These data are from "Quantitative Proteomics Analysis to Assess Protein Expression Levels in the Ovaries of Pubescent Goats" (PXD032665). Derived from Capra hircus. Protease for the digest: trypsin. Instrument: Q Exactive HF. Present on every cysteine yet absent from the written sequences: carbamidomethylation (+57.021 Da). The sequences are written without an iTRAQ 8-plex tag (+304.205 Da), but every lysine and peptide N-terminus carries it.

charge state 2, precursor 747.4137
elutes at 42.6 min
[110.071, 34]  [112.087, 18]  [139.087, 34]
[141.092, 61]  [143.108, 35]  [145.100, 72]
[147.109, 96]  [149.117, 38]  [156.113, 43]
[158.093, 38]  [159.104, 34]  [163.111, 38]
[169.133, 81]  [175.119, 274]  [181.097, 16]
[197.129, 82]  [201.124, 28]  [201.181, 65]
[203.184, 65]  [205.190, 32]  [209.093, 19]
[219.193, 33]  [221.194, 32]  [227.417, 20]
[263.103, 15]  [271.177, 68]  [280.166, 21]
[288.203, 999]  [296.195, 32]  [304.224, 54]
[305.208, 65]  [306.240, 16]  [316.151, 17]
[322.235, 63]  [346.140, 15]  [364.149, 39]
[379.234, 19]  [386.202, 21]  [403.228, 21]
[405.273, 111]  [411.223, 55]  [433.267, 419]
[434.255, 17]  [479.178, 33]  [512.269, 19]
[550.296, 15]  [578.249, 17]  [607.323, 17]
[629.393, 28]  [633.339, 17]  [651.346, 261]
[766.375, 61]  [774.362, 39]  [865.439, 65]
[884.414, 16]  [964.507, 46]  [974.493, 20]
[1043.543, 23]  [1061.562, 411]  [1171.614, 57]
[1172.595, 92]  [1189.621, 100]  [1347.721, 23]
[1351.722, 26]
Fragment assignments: y2 (288.20), b1 (433.27), y9 (1061.56), y1 (175.12), y5 (651.35), a1 (405.27), b8-NH3 (1189.62), int(PV) (197.13), int(PV-CO) (169.13), y2-NH3 (271.18), y7 (865.44), y6 (766.38), int(PVVD) (411.22), y8 (964.51), int(DTF) (364.15), y1-NH3 (158.09), int(DTFD) (479.18), int(PVV) (296.20), b3 (629.39), y9-H2O (1043.54), y3-NH3 (386.20), y3 (403.23), int(PVVDT) (512.27), imm. R-NH3 (112.09), y5-H2O (633.34), int(VDT) (316.15), int(DTF-H2O) (346.14), y4 (550.30), int(FD) (263.10)
Candidates: {"QPVVDTFDIR": "99%"}
Elemental formula: C60[13C]7H108N17[15N]O20 | Calculated mass: 1492.8192 Da | Mass error: -4.3 ppm | Share of listed intensity explained: 71% | Backbone bonds with an ion: 9 of 9 | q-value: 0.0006 | Residues whose order the peaks leave open: none